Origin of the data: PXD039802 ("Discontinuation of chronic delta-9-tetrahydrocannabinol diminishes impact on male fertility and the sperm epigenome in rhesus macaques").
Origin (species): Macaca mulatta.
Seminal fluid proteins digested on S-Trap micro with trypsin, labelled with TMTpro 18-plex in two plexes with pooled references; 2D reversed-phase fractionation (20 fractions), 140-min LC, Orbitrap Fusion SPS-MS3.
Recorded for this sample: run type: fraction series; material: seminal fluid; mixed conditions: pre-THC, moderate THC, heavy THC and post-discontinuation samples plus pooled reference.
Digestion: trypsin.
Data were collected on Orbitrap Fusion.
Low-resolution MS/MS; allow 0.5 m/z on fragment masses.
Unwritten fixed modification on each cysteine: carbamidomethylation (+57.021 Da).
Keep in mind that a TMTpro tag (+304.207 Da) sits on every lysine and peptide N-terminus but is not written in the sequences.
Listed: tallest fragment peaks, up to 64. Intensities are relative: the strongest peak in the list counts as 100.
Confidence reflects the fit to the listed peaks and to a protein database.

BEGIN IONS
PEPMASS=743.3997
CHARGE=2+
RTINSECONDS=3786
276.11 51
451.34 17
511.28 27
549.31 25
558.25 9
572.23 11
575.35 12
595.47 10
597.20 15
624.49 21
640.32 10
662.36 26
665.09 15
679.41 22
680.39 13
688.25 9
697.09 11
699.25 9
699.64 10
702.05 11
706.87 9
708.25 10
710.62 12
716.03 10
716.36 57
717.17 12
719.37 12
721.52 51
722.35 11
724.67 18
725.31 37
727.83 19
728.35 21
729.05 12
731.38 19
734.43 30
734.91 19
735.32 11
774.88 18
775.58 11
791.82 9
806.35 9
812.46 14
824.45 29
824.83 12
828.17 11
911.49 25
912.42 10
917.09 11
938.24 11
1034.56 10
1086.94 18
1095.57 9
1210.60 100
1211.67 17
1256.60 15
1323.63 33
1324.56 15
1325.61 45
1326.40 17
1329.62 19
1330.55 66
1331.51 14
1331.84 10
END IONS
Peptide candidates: {"SFTLASPSDTR": "98%"}
PTMs: only the fixed ones | Calculated mass: 1484.7796 Da | Cleavages seen: 5 of 10 | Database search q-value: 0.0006
Interpreted peaks:
- 276.11: y(2)
- 511.28: a(2)
- 558.25: y(5)-17
- 575.35: y(5)
- 640.32: b(3)
- 662.36: y(6)
- 734.43: p-18^2
- 806.35: b(5)-18
- 824.45: b(5)
- 911.49: b(6)
- 912.42: b(6) 13C
- 1095.57: b(8)
- 1210.60: b(9)
- 1211.67: b(9) 13C